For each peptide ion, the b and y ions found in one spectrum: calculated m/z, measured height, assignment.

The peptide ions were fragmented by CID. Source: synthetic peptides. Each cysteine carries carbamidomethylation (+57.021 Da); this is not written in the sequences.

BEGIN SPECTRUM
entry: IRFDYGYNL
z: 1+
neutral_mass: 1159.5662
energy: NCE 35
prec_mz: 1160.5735
417.261 : 0.03 [b3],
532.288 : 0.74 [b4],
695.351 : 0.09 [b5],
752.373 : 0.04 [b6],
891.388 : 0.01 [y7],
915.436 : 0.09 [b7],
1029.479 : 0.24 [b8],
1047.489 : 1.00 [y8]
END SPECTRUM

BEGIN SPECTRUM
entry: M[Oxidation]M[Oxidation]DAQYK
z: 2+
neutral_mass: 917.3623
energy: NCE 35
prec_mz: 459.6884
147.113 : 0.10 [y1],
255.140 : 0.03 [y4(2+)],
295.078 : 0.26 [b2],
310.176 : 0.64 [y2],
386.171 : 0.14 [y6(2+)],
410.105 : 0.22 [b3],
438.235 : 0.32 [y3],
481.142 : 0.14 [b4],
509.272 : 0.62 [y4],
609.201 : 0.22 [b5],
624.299 : 1.00 [y5],
771.334 : 0.13 [y6],
772.264 : 0.25 [b6]
END SPECTRUM

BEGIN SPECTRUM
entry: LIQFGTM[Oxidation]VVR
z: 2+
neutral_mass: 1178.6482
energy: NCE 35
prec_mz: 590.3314
175.119 : 0.05 [y1],
227.175 : 0.13 [b2],
274.187 : 0.10 [y2],
339.684 : 0.02 [y6(2+)],
355.234 : 0.35 [b3],
373.256 : 0.09 [y3],
477.247 : 1.00 [y8(2+)],
502.302 : 0.16 [b4],
520.291 : 0.09 [y4],
533.789 : 0.09 [y9(2+)],
559.324 : 0.08 [b5],
621.339 : 0.13 [y5],
660.372 : 0.07 [b6],
678.360 : 0.49 [y6],
807.407 : 0.10 [b7],
825.429 : 0.66 [y7],
906.475 : 0.05 [b8],
953.487 : 0.34 [y8],
1005.544 : 0.15 [b9]
END SPECTRUM

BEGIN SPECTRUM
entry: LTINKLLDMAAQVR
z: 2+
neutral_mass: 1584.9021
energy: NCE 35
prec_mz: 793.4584
274.187 : 0.02 [y2],
402.246 : 0.06 [y3],
442.266 : 0.06 [b4],
452.239 : 0.02 [y8(2+)],
456.282 : 0.01 [b8(2+)],
473.283 : 0.18 [y4],
508.781 : 0.01 [y9(2+)],
544.320 : 0.15 [y5],
570.361 : 0.11 [b5],
572.829 : 0.07 [y10(2+)],
592.839 : 0.01 [b11(2+)],
629.850 : 0.13 [y11(2+)],
656.868 : 0.02 [b12(2+)],
675.361 : 1.00 [y6],
683.445 : 0.34 [b6],
686.392 : 0.21 [y12(2+)],
706.403 : 0.02 [b13(2+)],
736.916 : 0.10 [y13(2+)],
796.529 : 0.01 [b7],
903.472 : 0.76 [y8],
911.556 : 0.51 [b8],
1016.556 : 0.73 [y9],
1042.597 : 0.06 [b9],
1113.634 : 0.10 [b10],
1144.651 : 0.14 [y10],
1184.671 : 0.04 [b11],
1258.694 : 0.07 [y11],
1312.729 : 0.04 [b12],
1371.778 : 0.02 [y12],
1411.798 : 0.07 [b13]
END SPECTRUM

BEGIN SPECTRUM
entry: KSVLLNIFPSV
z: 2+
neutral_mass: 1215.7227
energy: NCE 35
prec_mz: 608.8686
205.118 : 0.01 [y2],
302.171 : 0.44 [y3],
428.287 : 0.03 [b4],
449.239 : 0.21 [y4],
458.287 : 0.01 [b8(2+)],
506.813 : 0.10 [b9(2+)],
541.371 : 0.27 [b5],
550.329 : 0.19 [b10(2+)],
562.324 : 0.03 [y5],
655.414 : 0.03 [b6],
676.366 : 0.09 [y6],
768.498 : 0.24 [b7],
789.451 : 0.02 [y7],
902.535 : 0.02 [y8],
915.566 : 1.00 [b8],
1099.651 : 0.01 [b10]
END SPECTRUM

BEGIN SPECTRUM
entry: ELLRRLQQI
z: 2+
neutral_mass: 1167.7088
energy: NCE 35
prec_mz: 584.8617
243.134 : 0.11 [b2],
334.714 : 0.04 [b5(2+)],
455.285 : 0.22 [b7(2+)],
463.798 : 0.33 [y7(2+)],
501.303 : 0.04 [y4],
512.319 : 0.07 [b4],
519.314 : 0.70 [b8(2+)],
520.340 : 1.00 [y8(2+)],
657.404 : 0.11 [y5],
909.563 : 0.07 [b7]
END SPECTRUM

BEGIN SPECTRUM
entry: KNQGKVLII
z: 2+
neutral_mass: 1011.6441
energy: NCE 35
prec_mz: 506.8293
243.145 : 0.05 [b2],
245.186 : 0.11 [y2],
371.204 : 0.09 [b3],
384.740 : 0.09 [b7(2+)],
428.225 : 0.03 [b4],
441.282 : 1.00 [b8(2+)],
442.782 : 0.02 [y8(2+)],
457.338 : 0.01 [y4],
556.320 : 0.06 [b5],
642.455 : 0.04 [y6],
655.389 : 0.09 [b6],
768.473 : 0.23 [b7],
770.513 : 0.04 [y7],
881.557 : 0.04 [b8],
884.556 : 0.23 [y8]
END SPECTRUM